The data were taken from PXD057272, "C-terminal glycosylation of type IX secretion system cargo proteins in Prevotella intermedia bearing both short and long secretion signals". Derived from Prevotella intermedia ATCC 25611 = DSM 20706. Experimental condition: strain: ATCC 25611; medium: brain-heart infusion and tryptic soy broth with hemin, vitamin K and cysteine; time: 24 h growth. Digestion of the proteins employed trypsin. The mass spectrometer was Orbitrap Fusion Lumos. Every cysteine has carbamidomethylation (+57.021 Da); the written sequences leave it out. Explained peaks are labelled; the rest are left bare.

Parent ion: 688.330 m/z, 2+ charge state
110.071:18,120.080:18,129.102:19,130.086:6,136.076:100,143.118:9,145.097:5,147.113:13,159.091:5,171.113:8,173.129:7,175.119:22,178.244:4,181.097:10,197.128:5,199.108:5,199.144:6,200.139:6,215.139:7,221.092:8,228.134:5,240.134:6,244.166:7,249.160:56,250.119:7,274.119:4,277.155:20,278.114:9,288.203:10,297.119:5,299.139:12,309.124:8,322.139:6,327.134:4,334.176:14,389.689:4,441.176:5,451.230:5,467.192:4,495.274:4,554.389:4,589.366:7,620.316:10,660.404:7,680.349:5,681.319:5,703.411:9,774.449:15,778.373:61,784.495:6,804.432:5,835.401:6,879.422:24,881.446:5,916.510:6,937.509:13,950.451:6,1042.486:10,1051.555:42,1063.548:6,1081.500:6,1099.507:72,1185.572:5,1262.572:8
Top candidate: unidentified
Neutral mass: 1374.645 Da